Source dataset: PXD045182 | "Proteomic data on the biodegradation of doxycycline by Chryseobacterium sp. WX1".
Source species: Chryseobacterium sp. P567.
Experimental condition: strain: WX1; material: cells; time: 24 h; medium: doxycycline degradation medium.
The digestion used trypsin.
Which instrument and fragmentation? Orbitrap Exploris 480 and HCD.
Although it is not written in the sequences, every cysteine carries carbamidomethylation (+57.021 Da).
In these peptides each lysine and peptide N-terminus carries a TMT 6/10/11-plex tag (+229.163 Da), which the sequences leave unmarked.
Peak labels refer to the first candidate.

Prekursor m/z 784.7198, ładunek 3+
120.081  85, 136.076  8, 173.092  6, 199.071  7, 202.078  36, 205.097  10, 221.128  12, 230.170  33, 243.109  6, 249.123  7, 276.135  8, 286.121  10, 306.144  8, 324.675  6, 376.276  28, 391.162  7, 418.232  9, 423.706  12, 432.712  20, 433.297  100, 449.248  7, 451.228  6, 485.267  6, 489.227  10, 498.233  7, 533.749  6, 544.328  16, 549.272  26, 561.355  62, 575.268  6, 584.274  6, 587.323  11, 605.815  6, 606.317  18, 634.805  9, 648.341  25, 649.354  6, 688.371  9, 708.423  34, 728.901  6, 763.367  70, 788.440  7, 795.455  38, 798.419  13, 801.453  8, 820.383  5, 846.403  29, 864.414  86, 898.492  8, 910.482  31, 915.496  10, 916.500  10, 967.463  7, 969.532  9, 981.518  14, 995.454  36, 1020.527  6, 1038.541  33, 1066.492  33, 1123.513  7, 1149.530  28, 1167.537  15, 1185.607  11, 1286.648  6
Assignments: 120.081: imm F | 173.092: int(AT) | 205.097: int(FG) | 221.128: int(TF-28) | 230.170: tag ion | 249.123: int(TF) | 276.135: int(FQ) | 306.144: int(TFG) | 376.276: y1 | 391.162: int(FGAD) | 418.232: b2 | 433.297: y2 | 544.328: y3-17 | 549.272: b3 | 561.355: y3 | 648.341: b4 | 708.423: y4 | 763.367: b5 | 795.455: y5 | 846.403: b6-18 | 864.414: b6 | 910.482: y6 | 967.463: a7 | 981.518: y7 | 995.454: b7 | 1020.527: y8-18 | 1038.541: y8 | 1066.492: b8 | 1149.530: b9-18 | 1167.537: b9 | 1185.607: y9 | 1286.648: y10
Candidates: {"GMMVDTMATFGADSFQGK": "99%"}
Modifications: only the fixed ones
Molecular formula: C96[13C]8H164N22[15N]2O31S3
Theoretical neutral mass: 2351.1366 Da
Precursor error: +0.4 ppm
Explained intensity: 76%
Neutral mass: 2351.138 Da
Residues whose order the peaks leave open: G1-M2